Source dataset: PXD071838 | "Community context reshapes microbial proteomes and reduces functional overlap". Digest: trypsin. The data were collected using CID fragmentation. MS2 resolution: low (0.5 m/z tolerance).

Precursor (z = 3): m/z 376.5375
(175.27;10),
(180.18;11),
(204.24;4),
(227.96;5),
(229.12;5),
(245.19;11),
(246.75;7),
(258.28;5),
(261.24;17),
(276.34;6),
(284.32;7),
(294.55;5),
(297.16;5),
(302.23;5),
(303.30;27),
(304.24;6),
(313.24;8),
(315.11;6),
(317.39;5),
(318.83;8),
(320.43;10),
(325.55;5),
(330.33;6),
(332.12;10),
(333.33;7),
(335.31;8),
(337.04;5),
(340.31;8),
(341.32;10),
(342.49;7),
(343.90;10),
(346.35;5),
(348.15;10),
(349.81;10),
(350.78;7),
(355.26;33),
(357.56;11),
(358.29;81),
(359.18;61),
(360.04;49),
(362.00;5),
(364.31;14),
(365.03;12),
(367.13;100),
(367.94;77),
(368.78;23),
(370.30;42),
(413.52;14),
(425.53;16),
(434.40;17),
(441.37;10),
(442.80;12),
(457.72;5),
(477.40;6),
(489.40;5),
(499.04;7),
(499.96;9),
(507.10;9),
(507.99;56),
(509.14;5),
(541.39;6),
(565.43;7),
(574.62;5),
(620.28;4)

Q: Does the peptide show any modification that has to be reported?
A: Yes. To report: oxidation on M2.

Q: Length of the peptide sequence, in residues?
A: Residue count: 9.

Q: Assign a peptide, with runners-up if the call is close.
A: IM[+15.9949]QIHADKR
Confidence: 99%
Other candidates: none found

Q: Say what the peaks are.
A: y1 (175.27), y2 (303.30), y4 (489.40), y4²⁺ (245.19), y6²⁺ (370.30), y7²⁺ (434.40), y8²⁺ (507.99), b2 (261.24), b5²⁺ (320.43), b7²⁺ (413.52), b8³⁺ (318.83)

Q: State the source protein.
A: Elongation factor G (fusA, A0A1M5ZRX4, Butyrivibrio fibrisolvens), residues 366 to 374.

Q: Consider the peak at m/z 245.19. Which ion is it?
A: The peak at m/z 245.19 belongs to y4²⁺, i.e. the last 4 residues (ADKR), charge 2+.